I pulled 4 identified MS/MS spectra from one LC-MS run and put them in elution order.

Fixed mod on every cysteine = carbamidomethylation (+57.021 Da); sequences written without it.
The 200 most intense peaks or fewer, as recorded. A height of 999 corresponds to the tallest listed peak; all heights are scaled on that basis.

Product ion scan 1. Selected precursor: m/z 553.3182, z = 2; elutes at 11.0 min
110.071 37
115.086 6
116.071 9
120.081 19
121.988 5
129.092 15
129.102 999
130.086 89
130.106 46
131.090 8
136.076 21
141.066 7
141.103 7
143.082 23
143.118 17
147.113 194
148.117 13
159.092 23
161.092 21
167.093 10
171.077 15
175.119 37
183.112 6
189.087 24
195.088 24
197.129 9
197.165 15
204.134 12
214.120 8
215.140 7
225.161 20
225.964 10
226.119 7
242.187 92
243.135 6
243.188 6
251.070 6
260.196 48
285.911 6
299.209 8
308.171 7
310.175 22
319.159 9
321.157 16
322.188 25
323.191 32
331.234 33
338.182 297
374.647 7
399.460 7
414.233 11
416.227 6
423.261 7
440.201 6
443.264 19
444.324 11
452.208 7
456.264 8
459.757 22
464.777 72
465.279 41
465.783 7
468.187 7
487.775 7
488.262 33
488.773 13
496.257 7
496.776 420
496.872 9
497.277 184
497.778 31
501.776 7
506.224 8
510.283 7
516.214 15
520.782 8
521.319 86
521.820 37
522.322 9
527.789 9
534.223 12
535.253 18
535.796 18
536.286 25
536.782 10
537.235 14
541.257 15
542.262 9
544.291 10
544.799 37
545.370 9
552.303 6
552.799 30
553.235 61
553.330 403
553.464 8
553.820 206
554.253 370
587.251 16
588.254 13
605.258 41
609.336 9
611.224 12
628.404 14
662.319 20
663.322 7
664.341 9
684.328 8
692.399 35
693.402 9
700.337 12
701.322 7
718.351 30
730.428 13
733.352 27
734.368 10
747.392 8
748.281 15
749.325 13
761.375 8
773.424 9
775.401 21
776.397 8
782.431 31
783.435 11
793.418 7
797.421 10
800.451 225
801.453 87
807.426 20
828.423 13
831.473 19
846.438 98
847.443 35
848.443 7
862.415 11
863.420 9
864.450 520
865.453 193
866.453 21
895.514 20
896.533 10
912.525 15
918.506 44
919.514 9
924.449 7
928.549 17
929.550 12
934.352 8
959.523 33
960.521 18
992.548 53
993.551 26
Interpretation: IKGDM(ox)TLAIK [high, 99%]
Fragment ions: {"129.102": "y1-H2O", "130.086": "y1-NH3", "130.106": "y1-H2O isotope", "131.090": "y1-NH3 isotope", "147.113": "y1", "148.117": "y1 isotope", "197.129": "int. TL-H2O", "215.140": "int. TL", "225.161": "b2-NH3", "242.187": "b2", "243.188": "b2 isotope", "260.196": "y2", "299.209": "b3", "331.234": "y3", "414.233": "b4", "464.777": "y9-CH4SO++", "465.279": "y9-CH4SO++ isotope", "465.783": "y9-CH4SO++ 2nd isotope", "487.775": "y9-H2O++", "488.262": "y9-NH3++", "496.776": "y9++", "497.277": "y9++ isotope", "497.778": "y9++ 2nd isotope", "521.319": "prec-CH4SO++", "521.820": "prec-CH4SO++ isotope", "522.322": "prec-CH4SO++ 2nd isotope", "544.799": "prec-NH3++", "545.370": "y5", "628.404": "y6-CH4SO", "662.319": "b6", "663.322": "b6 isotope", "692.399": "y6", "693.402": "y6 isotope", "775.401": "b7", "800.451": "y8-CH4SO", "801.453": "y8-CH4SO isotope", "807.426": "y7", "828.423": "b8-H2O", "846.438": "b8", "847.443": "b8 isotope", "848.443": "b8 2nd isotope", "864.450": "y8", "865.453": "y8 isotope", "866.453": "y8 2nd isotope", "928.549": "y9-CH4SO", "929.550": "y9-CH4SO isotope", "959.523": "b9", "960.521": "b9 isotope", "992.548": "y9", "993.551": "y9 isotope"}
Likely also present: STSTGHLIYK, charge 2, m/z 553.80; its peaks: b2 189.087, y2 310.175, y3 423.261, b7 684.328, y6 730.428, y7 831.473, y8 918.506

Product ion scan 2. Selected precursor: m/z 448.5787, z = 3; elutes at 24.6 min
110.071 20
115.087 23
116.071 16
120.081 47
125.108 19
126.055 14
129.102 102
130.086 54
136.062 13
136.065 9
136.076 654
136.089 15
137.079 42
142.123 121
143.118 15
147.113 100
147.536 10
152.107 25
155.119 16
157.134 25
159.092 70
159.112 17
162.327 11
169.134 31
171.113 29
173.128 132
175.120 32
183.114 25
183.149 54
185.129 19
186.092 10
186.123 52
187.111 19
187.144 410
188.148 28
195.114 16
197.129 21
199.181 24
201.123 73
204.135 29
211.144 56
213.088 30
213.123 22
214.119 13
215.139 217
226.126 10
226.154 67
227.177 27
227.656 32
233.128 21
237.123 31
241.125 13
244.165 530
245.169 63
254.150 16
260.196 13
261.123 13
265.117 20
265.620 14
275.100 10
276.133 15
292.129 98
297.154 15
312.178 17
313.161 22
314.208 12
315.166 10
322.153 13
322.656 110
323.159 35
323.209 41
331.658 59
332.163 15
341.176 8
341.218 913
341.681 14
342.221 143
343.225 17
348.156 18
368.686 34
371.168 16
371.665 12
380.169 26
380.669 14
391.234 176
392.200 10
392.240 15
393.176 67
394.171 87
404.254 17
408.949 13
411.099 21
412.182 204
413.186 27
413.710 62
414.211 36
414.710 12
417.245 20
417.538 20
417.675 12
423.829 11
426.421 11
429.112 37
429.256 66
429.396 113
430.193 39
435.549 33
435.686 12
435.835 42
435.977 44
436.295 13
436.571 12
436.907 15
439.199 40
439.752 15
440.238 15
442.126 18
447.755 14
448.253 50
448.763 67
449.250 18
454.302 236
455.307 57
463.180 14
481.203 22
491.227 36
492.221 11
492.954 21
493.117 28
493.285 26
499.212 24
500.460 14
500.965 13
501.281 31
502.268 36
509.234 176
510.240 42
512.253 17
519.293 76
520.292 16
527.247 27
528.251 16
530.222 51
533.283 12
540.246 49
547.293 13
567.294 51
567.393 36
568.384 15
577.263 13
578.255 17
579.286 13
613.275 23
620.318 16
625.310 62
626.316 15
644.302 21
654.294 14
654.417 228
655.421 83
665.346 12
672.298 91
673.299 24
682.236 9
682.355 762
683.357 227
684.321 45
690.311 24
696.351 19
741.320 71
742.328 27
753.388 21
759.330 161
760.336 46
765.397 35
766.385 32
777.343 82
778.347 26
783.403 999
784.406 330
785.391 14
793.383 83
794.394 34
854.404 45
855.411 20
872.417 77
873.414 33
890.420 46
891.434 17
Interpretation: EGKDPYSILPPK [high, 99%]
Fragment ions: {"129.102": "y1-H2O", "130.086": "y1-NH3", "136.076": "imm Y", "137.079": "imm Y isotope", "147.113": "y1", "171.113": "y3++", "226.154": "y2-H2O", "227.656": "y4++", "244.165": "y2", "245.169": "y2 isotope", "297.154": "b3-H2O", "314.208": "int. SIL", "315.166": "b3", "323.209": "y3-H2O", "341.218": "y3", "342.221": "y3 isotope", "343.225": "y3 2nd isotope", "348.156": "int. PYS", "380.169": "b7-H2O++", "380.669": "b7-H2O++ isotope", "412.182": "b4-H2O", "413.186": "b4-H2O isotope", "430.193": "b4", "436.295": "y4-H2O", "454.302": "y4", "455.307": "y4 isotope", "463.180": "int. DPYS", "509.234": "b5-H2O", "510.240": "b5-H2O isotope", "527.247": "b5", "528.251": "b5 isotope", "567.393": "y5", "654.417": "y6", "655.421": "y6 isotope", "672.298": "b6-H2O", "673.299": "b6-H2O isotope", "690.311": "b6", "759.330": "b7-H2O", "760.336": "b7-H2O isotope", "777.343": "b7", "778.347": "b7 isotope", "872.417": "b8-H2O", "873.414": "b8-H2O isotope", "890.420": "b8"}
Likely also present: ITYQFPK, charge 2, m/z 448.75; its peaks: b2 215.139, y3 391.234, y4 519.293, y5 682.355, y6 783.403

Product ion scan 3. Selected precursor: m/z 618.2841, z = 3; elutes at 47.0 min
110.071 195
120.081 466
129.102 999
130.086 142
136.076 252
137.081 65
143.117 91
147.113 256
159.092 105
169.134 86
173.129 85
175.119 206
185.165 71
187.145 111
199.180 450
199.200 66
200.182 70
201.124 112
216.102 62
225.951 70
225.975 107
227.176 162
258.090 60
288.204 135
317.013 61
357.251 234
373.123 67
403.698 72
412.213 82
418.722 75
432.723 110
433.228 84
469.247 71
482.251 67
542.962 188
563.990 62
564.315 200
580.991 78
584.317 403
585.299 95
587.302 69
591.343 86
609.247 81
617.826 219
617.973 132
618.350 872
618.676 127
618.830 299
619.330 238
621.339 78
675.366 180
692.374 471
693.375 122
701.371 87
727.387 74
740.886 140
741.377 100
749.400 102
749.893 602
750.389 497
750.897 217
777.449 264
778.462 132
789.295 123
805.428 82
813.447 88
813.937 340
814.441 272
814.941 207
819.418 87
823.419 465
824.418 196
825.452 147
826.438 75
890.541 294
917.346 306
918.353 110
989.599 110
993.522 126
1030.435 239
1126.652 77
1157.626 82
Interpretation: KEEDGDDAGLMQEFIR [high, 99%]
Fragment ions: {"120.081": "imm F", "175.119": "y1", "288.204": "y2", "403.698": "y6-NH3++", "412.213": "y6++", "564.315": "y4", "692.374": "y5", "693.375": "y5 isotope", "789.295": "b7", "823.419": "y6", "824.418": "y6 isotope", "917.346": "b9", "918.353": "b9 isotope", "993.522": "y8", "1030.435": "b10"}

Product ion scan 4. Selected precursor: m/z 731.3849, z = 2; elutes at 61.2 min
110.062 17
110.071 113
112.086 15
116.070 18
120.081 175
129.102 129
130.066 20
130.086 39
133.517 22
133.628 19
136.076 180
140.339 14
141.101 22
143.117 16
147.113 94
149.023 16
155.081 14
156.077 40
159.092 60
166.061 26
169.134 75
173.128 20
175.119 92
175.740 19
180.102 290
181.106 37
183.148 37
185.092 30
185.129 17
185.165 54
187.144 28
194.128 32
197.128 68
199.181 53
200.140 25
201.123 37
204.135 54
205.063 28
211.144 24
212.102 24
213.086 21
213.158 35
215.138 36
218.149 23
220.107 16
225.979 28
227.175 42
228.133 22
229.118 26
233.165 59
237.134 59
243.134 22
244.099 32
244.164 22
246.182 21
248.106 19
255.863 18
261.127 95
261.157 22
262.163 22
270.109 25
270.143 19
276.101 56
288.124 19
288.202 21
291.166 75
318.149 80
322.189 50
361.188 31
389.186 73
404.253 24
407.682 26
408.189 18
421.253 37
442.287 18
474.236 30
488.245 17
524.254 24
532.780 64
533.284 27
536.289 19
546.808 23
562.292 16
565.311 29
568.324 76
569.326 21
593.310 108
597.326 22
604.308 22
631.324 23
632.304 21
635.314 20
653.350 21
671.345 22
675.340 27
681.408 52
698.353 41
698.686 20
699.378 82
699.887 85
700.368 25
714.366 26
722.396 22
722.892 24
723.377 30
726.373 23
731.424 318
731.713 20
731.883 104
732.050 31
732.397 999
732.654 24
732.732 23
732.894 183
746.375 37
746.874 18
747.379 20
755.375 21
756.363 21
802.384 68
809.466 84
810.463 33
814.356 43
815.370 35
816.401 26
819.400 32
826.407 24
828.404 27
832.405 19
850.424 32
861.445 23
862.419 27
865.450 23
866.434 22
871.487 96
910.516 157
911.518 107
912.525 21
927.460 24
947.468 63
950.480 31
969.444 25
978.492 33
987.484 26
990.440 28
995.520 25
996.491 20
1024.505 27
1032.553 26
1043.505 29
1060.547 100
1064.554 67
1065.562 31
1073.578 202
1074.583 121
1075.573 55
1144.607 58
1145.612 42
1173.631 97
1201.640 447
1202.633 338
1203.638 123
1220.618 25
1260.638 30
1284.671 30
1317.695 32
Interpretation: IM(ox)GAYTQIFVFR [high, 99%]
Fragment ions: {"112.086": "imm R-NH3", "120.081": "imm F", "136.076": "imm Y", "175.119": "y1", "197.128": "b2-CH4SO", "261.127": "b2", "276.101": "int. M(ox)GA", "318.149": "b3", "322.189": "y2", "361.188": "a4", "389.186": "b4", "421.253": "y3", "568.324": "y4", "569.326": "y4 isotope", "681.408": "y5", "699.378": "prec-CH4SO++", "699.887": "prec-CH4SO++ isotope", "809.466": "y6", "810.463": "y6 isotope", "910.516": "y7", "911.518": "y7 isotope", "912.525": "y7 2nd isotope", "1073.578": "y8", "1074.583": "y8 isotope", "1144.607": "y9", "1145.612": "y9 isotope", "1201.640": "y10", "1202.633": "y10 isotope", "1203.638": "y10 2nd isotope", "1284.671": "y11-CH4SO"}

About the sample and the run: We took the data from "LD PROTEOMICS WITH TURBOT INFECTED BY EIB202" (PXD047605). Sample organism: Scophthalmus maximus. Sample conditions: material: liver lipid droplets; time: 48 hours post-injection; treatment: PBS injection (control). The protease used was trypsin. Recorded with HCD fragmentation (instrument: Q Exactive HF).